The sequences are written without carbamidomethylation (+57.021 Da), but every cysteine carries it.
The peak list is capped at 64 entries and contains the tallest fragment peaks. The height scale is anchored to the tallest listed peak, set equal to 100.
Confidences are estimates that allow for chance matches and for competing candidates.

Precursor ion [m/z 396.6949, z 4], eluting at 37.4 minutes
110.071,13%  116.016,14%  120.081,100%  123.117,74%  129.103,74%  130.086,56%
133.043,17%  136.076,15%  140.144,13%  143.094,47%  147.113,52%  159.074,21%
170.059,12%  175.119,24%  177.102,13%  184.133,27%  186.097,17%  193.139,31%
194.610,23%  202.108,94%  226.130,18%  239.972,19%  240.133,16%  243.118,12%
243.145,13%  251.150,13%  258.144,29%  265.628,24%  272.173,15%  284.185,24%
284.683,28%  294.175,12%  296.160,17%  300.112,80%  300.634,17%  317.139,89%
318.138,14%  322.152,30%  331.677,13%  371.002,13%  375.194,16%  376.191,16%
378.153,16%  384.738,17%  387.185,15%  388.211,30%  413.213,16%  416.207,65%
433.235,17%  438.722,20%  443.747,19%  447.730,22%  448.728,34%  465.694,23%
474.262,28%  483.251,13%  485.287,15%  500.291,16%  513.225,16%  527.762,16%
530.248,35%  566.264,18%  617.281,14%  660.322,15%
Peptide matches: {"CRVNSAAFPAPIEK, carrying an aluminium ion in place of three protons (+23.958 Da) at an undetermined site": "90%"}
Neutral mass: 1582.750 Da
Peaks accounted for: y(1) (147.113), y(2) (300.112), y(7)²⁺ (413.213), y(8)²⁺ (448.728), y(10)²⁺ (527.762), b(2) (317.139), b(2)²⁺ (159.074), b(3) (416.207), b(4) (530.248), b(4)²⁺ (265.628), b(5) (617.281), y(1)-H2O (129.103), y(1)-NH3 (130.086), y(6)-H2O (660.322), b(4)-NH3 (513.225), b(5)-NH3²⁺ (300.634), a(1) (133.043), a(3) (388.211), F immonium (120.081)

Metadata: The sample under study is from Mus musculus. Digestion was done with trypsin. The mass spectrometer used was Q Exactive HF, with HCD as the fragmentation method.